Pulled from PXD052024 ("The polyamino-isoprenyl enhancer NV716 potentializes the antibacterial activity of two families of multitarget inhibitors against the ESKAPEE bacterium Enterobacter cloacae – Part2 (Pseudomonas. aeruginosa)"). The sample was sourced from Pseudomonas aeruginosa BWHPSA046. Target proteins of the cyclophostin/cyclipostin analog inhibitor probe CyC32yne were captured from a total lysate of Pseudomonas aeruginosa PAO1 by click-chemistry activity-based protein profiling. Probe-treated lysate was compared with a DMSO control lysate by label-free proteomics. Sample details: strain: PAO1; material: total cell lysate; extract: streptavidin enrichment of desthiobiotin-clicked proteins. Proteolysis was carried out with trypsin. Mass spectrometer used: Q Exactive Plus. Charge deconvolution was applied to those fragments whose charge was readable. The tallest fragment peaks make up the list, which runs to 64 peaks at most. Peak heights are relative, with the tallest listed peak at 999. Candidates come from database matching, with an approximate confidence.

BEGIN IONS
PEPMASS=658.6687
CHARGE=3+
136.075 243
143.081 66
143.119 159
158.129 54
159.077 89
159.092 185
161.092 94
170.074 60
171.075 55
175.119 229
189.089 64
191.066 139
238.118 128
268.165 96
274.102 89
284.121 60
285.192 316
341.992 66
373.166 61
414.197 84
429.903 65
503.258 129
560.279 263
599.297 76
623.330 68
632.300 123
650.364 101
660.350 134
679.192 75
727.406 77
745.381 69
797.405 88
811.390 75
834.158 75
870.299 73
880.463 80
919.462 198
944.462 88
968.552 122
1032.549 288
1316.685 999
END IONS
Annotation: 1316.685 (y12), 1032.549 (y10), 175.119 (y1), 650.364 (y7-NH3), 268.165 (PGL internal), 274.102 (b3), 159.077 (b2), 373.166 (b4)
Leading candidate: ASDVERHFHLDAGPPGLR
P(correct): 0.90
Modified residues: none; Chemical formula: C86H132N28O26; Bond coverage: 6 of 17; Order not shown by the fragments: A1-S2, E5-R6, H7-F8, H9-L17